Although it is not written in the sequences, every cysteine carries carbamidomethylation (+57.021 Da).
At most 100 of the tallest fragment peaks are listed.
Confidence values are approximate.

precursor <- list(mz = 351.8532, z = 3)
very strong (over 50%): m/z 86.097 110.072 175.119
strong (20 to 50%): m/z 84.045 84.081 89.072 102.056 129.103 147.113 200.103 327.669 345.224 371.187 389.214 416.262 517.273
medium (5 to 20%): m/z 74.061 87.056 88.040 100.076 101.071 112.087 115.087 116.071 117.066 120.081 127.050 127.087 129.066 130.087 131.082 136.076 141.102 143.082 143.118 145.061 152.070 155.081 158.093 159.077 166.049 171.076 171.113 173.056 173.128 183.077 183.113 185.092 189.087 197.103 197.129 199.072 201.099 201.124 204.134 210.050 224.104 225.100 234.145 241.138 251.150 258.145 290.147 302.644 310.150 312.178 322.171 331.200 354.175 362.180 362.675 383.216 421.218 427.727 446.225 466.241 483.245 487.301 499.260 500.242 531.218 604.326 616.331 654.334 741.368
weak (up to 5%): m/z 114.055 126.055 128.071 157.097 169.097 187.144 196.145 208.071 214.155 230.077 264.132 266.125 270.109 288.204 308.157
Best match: AQLSHQVDR
How sure: high, 99%
Modified residues: none
Error: +1.4 ppm
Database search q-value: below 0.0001
Source protein: G domain-containing protein (C18B2.5, H2KYV3)
Organism: Caenorhabditis elegans
Measured neutral mass: 1052.538 Da
Residues whose order the peaks leave open: A1-Q2
Annotated peaks: imm. Q-NH3 at 84.045; imm. L/I at 86.097; imm. D at 88.040; imm. Q at 101.071; imm. H at 110.072; imm. R-NH3 at 112.087; y(1)-NH3 at 158.093; y(1) at 175.119; b(2)-NH3 at 183.077; b(2) at 200.103; y(2) at 290.147; y(5) 2+ at 327.669; y(6)-H2O 2+ at 362.180; y(6)-NH3 2+ at 362.675; y(6) 2+ at 371.187; y(3) at 389.214; y(7) 2+ at 427.727; QLSH internal at 466.241; y(8)-NH3 2+ at 483.245; y(4)-H2O at 499.260; y(4)-NH3 at 500.242; y(4) at 517.273; y(5) at 654.334; y(6) at 741.368

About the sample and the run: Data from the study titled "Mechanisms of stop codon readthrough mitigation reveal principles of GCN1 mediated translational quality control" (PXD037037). Organisms in this study: Caenorhabditis elegans and Homo sapiens. The protease used was trypsin. These are HCD spectra acquired on Q Exactive HF.